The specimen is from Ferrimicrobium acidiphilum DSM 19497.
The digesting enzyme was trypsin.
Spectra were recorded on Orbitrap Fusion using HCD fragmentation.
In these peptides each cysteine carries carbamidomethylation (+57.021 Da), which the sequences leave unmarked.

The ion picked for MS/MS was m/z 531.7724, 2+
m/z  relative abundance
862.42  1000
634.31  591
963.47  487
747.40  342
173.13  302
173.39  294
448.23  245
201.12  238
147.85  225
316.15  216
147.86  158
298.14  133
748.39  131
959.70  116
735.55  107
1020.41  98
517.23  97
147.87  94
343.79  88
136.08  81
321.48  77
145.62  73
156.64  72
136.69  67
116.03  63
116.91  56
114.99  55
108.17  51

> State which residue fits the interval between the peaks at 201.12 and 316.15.
Observed difference: 115.03. Matching residue: aspartate (D). Residue mass: 115.03.

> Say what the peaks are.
{"y3 +SWR": 448.23, "y4 +W": 634.31, "y5 +L": 747.40, "y6 +D": 862.42, "y7 +T": 963.47, "b2 +VT": 201.12, "b3 +D": 316.15, "b3-H2O": 298.14, "a2": 173.13}

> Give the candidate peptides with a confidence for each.
1. VTDLWSWR (confidence 99%)

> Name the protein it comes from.
Putative FAD-linked oxidoreductase (FEAC_16240, A0A0D8FWB0), residues 304 to 311.

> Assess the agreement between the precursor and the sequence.
The calculated m/z comes out at 531.7720, for an error of +0.8 ppm.

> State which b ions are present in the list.
b2 and b3.

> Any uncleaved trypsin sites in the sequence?
There are none.